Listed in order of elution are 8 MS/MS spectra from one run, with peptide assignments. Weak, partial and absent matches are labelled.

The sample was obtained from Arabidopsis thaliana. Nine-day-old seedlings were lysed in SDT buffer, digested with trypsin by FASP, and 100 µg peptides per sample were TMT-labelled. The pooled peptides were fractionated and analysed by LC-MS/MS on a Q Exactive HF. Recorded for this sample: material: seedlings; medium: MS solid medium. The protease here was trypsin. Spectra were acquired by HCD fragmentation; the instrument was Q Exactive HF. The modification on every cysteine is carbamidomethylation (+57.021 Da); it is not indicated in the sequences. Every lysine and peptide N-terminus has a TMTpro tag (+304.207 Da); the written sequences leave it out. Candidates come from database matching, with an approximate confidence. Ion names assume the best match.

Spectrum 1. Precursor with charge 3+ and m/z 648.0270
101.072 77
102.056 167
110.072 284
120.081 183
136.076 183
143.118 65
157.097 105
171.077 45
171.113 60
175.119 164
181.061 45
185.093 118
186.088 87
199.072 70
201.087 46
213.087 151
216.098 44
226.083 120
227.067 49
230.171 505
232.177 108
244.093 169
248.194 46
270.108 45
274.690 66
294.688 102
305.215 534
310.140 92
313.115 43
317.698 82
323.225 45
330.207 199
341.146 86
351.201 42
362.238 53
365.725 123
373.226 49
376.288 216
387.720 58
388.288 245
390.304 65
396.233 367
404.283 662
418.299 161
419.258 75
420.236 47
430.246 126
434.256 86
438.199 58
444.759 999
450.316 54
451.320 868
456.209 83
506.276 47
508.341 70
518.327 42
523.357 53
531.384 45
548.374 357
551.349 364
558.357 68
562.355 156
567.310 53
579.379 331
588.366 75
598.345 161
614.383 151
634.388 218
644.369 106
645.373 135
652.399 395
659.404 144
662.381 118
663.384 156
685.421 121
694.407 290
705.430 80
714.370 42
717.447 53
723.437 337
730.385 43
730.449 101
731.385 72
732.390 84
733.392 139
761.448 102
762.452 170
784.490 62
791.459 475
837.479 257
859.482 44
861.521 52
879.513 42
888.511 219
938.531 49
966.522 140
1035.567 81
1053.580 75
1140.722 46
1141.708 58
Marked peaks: imm Q 101.07, imm E 102.06, imm F 120.08, int SP-CO 157.10, int SP 185.09, int AN 186.09, int PD 213.09, int NE-CO 216.10, int NE-H2O 226.08, int NE 244.09, tag ion 305.22, int PPD 310.14, int PDQ 341.15, a(1) 376.29, y(4)-NH3 2+ 387.72, y(4) 2+ 396.23, b(1) 404.28, int PPDQ 438.20, y(5) 2+ 444.76, y(1) 451.32, a(2) 523.36, b(2) 551.35, y(2)-NH3 562.36, y(2) 579.38, b(3)-H2O 634.39, b(3) 652.40, y(3) 694.41, b(4)-H2O 705.43, b(4) 723.44, y(4) 791.46, b(5) 837.48, y(5) 888.51, a(6) 938.53, b(6) 966.52
Possible identities:
1. VFTANESPPDQK selected as M+1: very high, 99%
Theoretical neutral mass: 1940.0500 Da | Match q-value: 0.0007 | Order taken from the database: none

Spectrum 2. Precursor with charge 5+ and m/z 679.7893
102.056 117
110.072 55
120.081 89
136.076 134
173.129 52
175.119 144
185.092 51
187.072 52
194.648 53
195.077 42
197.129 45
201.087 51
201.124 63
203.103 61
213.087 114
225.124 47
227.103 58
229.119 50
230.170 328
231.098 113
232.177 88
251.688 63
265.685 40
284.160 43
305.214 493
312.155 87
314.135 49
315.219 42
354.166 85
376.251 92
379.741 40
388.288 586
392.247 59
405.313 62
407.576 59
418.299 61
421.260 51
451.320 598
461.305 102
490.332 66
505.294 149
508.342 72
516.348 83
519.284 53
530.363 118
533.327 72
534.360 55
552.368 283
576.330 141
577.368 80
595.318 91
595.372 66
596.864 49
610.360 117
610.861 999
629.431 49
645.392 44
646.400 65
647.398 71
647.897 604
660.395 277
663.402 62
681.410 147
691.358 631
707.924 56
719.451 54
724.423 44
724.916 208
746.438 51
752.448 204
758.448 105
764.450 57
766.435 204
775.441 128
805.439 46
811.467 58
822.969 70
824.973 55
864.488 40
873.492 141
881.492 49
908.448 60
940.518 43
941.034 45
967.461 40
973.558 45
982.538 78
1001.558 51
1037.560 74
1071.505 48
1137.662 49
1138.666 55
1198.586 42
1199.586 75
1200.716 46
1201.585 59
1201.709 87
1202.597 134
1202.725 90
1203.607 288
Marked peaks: imm E 102.06, int TV-CO 173.13, int DP-CO 185.09, int AD 187.07, int EA 201.09, int TV 201.12, int ET-CO 203.10, int DP 213.09, int VE 229.12, int ET 231.10, tag ion 305.21, b(1) 376.25, y(1) 451.32, b(2) 505.29, int PK 530.36, y(2)-H2O 534.36, y(2) 552.37, b(3) 576.33, b(6) 2+ 610.86, int PKV 629.43, int DPK 645.39, int DPK isotope 646.40, b(7) 2+ 660.40, y(3)-H2O 663.40, y(3) 681.41, b(4) 691.36, y(7) 2+ 707.92, b(8) 2+ 724.92, y(4) 752.45, y(8) 2+ 758.45, int TETK 764.45, b(9)-H2O 2+ 766.44, b(9) 2+ 775.44, y(9) 2+ 822.97, b(10) 2+ 824.97, y(10)-H2O 2+ 864.49, y(10) 2+ 873.49, y(5) 881.49, y(12) 2+ 973.56, y(6) 982.54
Possible identities:
1. AEADPKVETVTETKTEAETK selected as M+1: very high, 99%
Theoretical neutral mass: 3392.9033 Da | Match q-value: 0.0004 | Order taken from the database: P5-K6

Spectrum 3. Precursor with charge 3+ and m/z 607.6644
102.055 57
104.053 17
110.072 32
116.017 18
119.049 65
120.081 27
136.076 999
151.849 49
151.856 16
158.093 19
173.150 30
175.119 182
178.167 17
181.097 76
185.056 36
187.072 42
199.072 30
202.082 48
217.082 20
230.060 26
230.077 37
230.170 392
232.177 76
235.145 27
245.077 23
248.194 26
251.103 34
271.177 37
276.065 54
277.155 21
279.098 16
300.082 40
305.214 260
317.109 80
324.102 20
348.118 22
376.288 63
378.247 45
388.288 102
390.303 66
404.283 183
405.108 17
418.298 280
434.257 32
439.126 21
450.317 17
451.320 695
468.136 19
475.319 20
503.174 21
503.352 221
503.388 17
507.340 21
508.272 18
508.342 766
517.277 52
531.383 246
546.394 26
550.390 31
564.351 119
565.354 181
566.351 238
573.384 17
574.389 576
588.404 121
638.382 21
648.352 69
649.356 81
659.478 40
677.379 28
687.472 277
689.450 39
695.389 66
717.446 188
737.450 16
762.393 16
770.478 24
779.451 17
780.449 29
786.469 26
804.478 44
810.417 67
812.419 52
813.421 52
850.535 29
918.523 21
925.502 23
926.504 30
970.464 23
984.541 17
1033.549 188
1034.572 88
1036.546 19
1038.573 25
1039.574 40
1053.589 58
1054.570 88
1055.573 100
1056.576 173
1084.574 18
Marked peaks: imm E 102.06, imm Y 136.08, tag ion 305.21, a(1) 376.29, b(1) 404.28, int CDE 405.11, int YCD 439.13, y(1) 451.32, b(2) 503.35, a(3) 546.39, y(2) 566.35, b(3) 574.39, a(4) 659.48, y(3)-H2O 677.38, b(4) 687.47, y(3) 695.39, y(4) 810.42, b(5) 850.54
Possible identities:
1. VVAIYCDEDK selected as M+1: very high, 99%
Theoretical neutral mass: 1818.9683 Da | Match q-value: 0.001 | Order taken from the database: none

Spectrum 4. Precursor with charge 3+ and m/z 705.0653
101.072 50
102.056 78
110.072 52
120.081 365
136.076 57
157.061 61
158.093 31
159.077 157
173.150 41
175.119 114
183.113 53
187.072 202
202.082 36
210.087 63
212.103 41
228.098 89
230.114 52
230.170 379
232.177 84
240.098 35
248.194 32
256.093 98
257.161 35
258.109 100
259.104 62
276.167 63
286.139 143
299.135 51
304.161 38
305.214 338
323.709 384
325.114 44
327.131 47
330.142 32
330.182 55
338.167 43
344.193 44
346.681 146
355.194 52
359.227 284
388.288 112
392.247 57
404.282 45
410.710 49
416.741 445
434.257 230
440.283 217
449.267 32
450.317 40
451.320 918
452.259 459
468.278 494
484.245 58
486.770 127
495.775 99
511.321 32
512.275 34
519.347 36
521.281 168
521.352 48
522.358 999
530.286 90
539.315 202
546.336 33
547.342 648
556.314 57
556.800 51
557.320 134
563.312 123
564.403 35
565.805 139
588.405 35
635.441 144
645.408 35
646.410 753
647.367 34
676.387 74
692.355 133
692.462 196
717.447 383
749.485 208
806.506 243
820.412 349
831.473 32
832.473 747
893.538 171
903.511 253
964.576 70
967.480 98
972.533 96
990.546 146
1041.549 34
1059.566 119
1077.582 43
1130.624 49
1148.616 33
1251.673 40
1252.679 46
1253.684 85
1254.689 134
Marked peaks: imm E 102.06, int AS 159.08, int AD 187.07, int SGG 202.08, int SAA-H2O 212.10, int SAA 230.11, int ADA 258.11, int SGGG 259.10, int VAD 286.14, tag ion 305.21, b(1) 434.26, y(1) 451.32, a(2) 519.35, y(2) 522.36, b(2) 547.34, y(3) 635.44, b(3) 646.41, y(4) 692.46, b(4) 717.45, y(5) 749.49, y(6) 806.51, b(5) 832.47, y(7) 893.54, b(6) 903.51, y(8) 964.58, b(7)-H2O 972.53, b(7) 990.55, b(8)-H2O 1059.57, b(8) 1077.58, b(9) 1148.62
Possible identities:
1. EIVADASSAASGGGLAK selected as M+1: very high, 99%
Theoretical neutral mass: 2111.1719 Da | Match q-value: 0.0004 | Order taken from the database: none

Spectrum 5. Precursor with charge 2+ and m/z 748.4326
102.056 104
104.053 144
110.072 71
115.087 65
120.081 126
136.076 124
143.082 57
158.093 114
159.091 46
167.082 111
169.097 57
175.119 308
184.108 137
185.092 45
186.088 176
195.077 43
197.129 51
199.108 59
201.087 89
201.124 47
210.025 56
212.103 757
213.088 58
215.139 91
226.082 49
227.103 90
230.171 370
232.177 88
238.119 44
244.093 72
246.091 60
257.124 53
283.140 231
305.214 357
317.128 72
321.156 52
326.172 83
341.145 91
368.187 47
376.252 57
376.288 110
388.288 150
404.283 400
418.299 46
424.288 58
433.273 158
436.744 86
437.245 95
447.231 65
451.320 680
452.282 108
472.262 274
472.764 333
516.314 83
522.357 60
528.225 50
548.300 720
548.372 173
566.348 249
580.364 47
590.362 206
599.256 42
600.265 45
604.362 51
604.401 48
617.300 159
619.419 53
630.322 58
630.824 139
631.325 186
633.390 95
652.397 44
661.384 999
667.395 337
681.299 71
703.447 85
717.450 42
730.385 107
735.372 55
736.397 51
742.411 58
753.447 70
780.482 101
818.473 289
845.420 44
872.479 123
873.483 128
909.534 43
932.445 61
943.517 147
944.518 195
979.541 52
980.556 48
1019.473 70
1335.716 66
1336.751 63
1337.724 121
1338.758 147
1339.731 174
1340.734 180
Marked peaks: imm E 102.06, imm F 120.08, y(1)-NH3 158.09, y(1) 175.12, tag ion 305.21, a(1) 424.29, b(1) 452.28, y(4) 516.31, b(3) 652.40, y(6) 742.41, b(4) 753.45, b(6) 979.54
Possible identities:
1. FVTTPEVLER selected as M+1: moderate, 75%

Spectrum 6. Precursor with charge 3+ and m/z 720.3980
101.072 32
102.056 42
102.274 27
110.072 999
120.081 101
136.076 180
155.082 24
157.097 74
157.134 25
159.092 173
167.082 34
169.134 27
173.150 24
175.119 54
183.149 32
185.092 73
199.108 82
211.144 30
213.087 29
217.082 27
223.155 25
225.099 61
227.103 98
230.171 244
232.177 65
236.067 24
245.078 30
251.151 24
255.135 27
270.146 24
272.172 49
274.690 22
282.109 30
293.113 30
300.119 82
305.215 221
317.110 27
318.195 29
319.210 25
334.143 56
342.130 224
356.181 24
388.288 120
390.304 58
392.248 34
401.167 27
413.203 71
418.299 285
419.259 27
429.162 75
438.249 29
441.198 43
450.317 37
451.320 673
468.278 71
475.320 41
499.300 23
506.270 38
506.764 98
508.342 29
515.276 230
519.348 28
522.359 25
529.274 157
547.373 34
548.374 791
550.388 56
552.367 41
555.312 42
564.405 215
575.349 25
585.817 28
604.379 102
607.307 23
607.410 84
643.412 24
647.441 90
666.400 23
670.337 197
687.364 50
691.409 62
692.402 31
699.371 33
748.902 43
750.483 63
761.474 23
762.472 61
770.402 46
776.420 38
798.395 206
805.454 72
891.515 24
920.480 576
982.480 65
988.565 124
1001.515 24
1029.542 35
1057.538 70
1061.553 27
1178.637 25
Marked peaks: imm E 102.06, imm H 110.07, imm W 159.09, int LP-CO 183.15, int PE-CO 199.11, int LP 211.14, int ED-CO 217.08, int HL-CO 223.16, int PE 227.10, int ED 245.08, int HL 251.15, y(2) 2+ 274.69, tag ion 305.22, int SND 317.11, int PED 342.13, a(1) 390.30, b(1) 418.30, int PEDV 441.20, y(1) 451.32, b(6) 2+ 529.27, y(2) 548.37, b(7) 2+ 585.82, b(2) 604.38, y(3) 647.44, b(3) 691.41, y(4) 762.47, b(4) 805.45, y(5) 891.52, b(5) 920.48, y(6) 988.57, a(6) 1029.54, b(6) 1057.54
Possible identities:
1. LWSNDHLPEDVPK selected as M+1: very high, 99%
Theoretical neutral mass: 2157.1715 Da | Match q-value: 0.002 | Order taken from the database: none

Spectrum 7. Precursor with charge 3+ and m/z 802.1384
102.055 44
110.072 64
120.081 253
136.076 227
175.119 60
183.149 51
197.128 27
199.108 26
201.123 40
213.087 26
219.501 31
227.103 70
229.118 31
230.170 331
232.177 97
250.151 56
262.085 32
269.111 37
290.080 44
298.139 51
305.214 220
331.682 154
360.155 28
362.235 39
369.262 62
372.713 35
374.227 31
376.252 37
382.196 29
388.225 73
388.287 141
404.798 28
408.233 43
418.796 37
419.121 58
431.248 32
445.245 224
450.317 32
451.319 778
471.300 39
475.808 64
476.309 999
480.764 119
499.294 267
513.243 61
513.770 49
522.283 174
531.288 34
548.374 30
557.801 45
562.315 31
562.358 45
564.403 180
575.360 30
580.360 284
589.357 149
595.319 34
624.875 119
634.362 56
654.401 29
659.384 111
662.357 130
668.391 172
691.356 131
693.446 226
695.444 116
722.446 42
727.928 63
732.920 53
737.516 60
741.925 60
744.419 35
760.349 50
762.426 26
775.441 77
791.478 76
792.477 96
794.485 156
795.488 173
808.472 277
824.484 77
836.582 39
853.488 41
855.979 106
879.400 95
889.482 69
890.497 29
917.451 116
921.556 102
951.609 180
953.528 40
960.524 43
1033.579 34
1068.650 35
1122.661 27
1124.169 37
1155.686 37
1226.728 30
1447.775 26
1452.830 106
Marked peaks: imm E 102.06, imm F 120.08, int PE-CO 199.11, int ID-CO 201.12, int DP 213.09, int PE 227.10, int ID 229.12, int PEA 298.14, tag ion 305.21, b(1) 2+ 369.26, b(2) 2+ 418.80, y(1) 451.32, b(3) 2+ 476.31, y(2) 580.36, b(5) 2+ 589.36, b(6) 2+ 624.88, b(7)-H2O 2+ 659.38, b(7) 2+ 668.39, y(3) 693.45, b(8)-H2O 2+ 732.92, b(1) 737.52, b(8) 2+ 741.93, y(4) 808.47, b(2) 836.58, b(10) 2+ 855.98, y(5) 921.56, b(3) 951.61
Possible identities:
1. KVDPEASFIDIEK selected as M+1: very high, 99%
Theoretical neutral mass: 2402.3879 Da | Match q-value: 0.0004 | Order taken from the database: P4-E5

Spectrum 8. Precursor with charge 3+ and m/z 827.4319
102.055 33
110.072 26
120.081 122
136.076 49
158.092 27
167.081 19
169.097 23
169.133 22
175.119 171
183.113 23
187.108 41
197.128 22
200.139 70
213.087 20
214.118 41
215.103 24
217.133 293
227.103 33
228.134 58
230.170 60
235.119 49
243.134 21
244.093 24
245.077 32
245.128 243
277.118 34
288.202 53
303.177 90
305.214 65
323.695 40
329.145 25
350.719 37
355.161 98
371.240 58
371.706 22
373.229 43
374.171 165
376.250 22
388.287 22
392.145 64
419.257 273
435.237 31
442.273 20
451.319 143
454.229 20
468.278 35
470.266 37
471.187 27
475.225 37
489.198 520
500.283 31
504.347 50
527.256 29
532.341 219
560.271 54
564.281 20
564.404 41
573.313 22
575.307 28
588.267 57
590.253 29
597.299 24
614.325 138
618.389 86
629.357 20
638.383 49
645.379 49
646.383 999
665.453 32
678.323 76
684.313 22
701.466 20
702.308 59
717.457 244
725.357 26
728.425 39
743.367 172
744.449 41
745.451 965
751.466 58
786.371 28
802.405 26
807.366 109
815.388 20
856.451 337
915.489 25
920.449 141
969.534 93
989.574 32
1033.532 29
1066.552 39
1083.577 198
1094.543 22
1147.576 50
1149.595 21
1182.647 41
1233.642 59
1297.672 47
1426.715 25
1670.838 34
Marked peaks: imm E 102.06, imm F 120.08, y(1)-NH3 158.09, int VP-CO 169.13, y(1) 175.12, int DV-CO 187.11, int VP 197.13, int LN-CO 200.14, int NV 214.12, int DV 215.10, int PF-CO 217.13, int LN 228.13, int LE 243.13, int EN 244.09, int ED 245.08, int PF 245.13, int FE 277.12, y(2) 288.20, tag ion 305.21, int DVN 329.15, y(3)-CH4SO 371.24, int PFE 374.17, int FED 392.15, b(1) 419.26, y(3) 435.24, int PFED 489.20, y(4)-CH4SO 500.28, a(2) 504.35, b(2) 532.34, y(4) 564.28, int PFEDV 588.27, y(5)-CH4SO 614.33, a(3) 618.39, b(3)-NH3 629.36, b(3) 646.38, y(5) 678.32, int PFEDVN 702.31, a(4) 717.46, b(4)-NH3 728.43, y(6)-CH4SO 743.37, b(4) 745.45, y(6) 807.37, y(7)-CH4SO 856.45, y(7) 920.45, y(8)-CH4SO 969.53, b(6) 989.57, y(8) 1033.53, y(9)-CH4SO 1083.58, y(9) 1147.58, y(10)-CH4SO 1182.65, b(8) 1233.64, y(11)-CH4SO 1297.67, y(12)-CH4SO 1426.72, y(14)-CH4SO 1670.84
Possible identities:
1. NLNVPFEDVNILENEM(ox)LR selected as M+1: very high, 99%
Theoretical neutral mass: 2478.2749 Da | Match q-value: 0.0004 | Order taken from the database: P5-F6, E7-D8